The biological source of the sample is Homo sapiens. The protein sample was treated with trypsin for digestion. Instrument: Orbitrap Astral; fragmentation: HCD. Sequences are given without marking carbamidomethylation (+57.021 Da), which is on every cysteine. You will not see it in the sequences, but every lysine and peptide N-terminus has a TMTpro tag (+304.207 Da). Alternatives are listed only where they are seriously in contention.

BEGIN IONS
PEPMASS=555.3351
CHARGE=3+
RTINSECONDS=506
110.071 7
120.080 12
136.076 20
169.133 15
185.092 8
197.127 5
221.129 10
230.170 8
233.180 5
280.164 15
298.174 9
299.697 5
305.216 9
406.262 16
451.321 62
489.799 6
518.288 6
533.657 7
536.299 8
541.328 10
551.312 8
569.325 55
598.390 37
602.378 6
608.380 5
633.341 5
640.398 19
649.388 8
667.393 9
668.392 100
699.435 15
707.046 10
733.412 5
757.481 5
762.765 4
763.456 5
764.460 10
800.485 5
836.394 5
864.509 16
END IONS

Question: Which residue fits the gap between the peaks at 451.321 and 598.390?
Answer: Peak-to-peak difference 147.069; matches phenylalanine (F), residue mass 147.068.

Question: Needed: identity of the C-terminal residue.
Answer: Lysine (K)

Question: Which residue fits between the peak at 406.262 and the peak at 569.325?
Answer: The separation is 163.063, consistent with tyrosine (Y) at residue mass 163.063.

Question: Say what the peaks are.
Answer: y1 (451.321), y2 (598.390), y2++ (299.697), y3 (699.435), y4 (800.485), b1 (406.262), b2 (569.325), b3 (668.392), b5 (864.509), y6-H2O++ (489.799), b2-H2O (551.312), a2 (541.328), a3 (640.398), internal VP-CO (169.133), internal VP (197.127), internal PVT-H2O (280.164), internal PVT (298.174), Imm-F (120.080), Imm-Y (136.076), cleaved tag (305.216)

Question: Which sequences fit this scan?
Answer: TYVPVTTFK [0.99]

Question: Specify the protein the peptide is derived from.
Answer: Large ribosomal subunit protein eL31 (RPL31, P62899), residues 107 to 115.

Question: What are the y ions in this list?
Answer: y1, y2, y3 and y4.

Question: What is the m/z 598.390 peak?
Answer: The signal at m/z 598.390 is annotated y2: the last 2 residues (FK), charge 1+.

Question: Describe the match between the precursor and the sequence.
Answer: By calculation the m/z is 555.3353, which means an error of -0.4 ppm.